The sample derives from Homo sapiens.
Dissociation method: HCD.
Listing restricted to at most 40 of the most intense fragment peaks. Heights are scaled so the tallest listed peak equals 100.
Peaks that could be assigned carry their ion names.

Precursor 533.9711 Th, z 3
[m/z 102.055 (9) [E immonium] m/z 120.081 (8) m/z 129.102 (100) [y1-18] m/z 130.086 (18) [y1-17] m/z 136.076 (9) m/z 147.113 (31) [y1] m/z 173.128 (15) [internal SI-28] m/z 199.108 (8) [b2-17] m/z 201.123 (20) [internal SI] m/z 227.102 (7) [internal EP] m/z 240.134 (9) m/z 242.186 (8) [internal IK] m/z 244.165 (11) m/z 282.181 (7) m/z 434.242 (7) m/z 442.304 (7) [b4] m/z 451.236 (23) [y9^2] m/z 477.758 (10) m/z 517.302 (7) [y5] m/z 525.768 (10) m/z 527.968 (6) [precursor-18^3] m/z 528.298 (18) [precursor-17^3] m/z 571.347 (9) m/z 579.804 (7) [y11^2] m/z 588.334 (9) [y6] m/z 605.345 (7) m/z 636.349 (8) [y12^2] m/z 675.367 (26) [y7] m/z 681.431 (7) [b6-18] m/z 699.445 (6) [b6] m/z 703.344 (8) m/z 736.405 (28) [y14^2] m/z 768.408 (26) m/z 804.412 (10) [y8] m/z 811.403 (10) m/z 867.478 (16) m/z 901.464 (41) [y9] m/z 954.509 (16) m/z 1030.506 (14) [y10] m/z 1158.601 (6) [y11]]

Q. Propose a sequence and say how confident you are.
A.
  KSIIKEPESAAEAVK (prob. 0.99)

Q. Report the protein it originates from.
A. ATP-dependent clpX-like chaperone, mitochondrial (CLPX, O76031), residues 144 to 158.

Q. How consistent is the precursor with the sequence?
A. m/z (calc) = 533.9699; error = +2.2 ppm.

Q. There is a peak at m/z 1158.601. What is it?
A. m/z 1158.601 is assigned as y11, that is, the last 11 residues (KEPESAAEAVK), charge 1+.

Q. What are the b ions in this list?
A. b4 and b6.